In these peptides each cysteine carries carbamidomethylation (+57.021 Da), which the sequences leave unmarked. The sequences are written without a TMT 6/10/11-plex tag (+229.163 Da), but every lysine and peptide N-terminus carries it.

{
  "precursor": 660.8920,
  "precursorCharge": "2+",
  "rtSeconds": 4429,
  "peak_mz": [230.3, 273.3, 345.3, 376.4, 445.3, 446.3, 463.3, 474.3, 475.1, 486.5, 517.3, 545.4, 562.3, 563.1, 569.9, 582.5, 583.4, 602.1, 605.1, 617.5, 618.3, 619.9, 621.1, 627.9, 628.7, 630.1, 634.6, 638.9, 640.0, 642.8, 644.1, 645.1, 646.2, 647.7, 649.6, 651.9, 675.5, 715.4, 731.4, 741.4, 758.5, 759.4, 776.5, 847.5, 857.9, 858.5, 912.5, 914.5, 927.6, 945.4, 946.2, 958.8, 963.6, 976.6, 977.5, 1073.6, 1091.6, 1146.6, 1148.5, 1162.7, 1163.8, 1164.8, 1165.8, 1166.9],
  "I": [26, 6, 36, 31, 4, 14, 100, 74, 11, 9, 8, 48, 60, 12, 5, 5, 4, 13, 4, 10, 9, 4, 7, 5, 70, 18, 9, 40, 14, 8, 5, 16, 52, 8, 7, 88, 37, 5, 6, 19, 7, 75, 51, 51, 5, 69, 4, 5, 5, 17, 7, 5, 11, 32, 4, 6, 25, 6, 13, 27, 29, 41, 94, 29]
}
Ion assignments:
  463.3 y2
  651.9 p-H2O++
  759.4 b5
  474.3 b2
  858.5 b6
  562.3 y3
  847.5 y6
  776.5 y5
  545.4 b3 or y3-NH3
  675.5 y4
  345.3 b1
  976.6 y7
  376.4 y1
  741.4 b5-H2O
  945.4 b7
  446.3 a2 or y2-NH3
  475.1 b2 13C
  517.3 a3
  946.2 b7 13C
  758.5 y5-H2O
  731.4 a5
  927.6 b7-H2O
  445.3 y2-H2O
  977.5 y7 13C
Peptide call: DEATLVSK
Match confidence: 99%
Competing matches: -
PTMs: only the fixed ones; Formula: C52[13C]8H103N11[15N]2O19; Precursor mass error: -0.6 ppm; Share of listed intensity explained: 56%; Bonds covered: 7 of 7; Source protein: Histidine kinase (PAPYR_3615, A0ABQ8UM18); Protein positions: 766-773; Protein's organism: Paratrimastix pyriformis; Measured neutral mass: 1319.769 Da

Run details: The sample originates from Paratrimastix pyriformis. The sample: material: cells; tmt channels: differential centrifugation subcellular fractions (LOPIT). Enzyme used for proteolysis: trypsin. The mass spectrometer used was Orbitrap Fusion, with CID as the fragmentation method. Fragment m/z values are accurate only to about 0.5.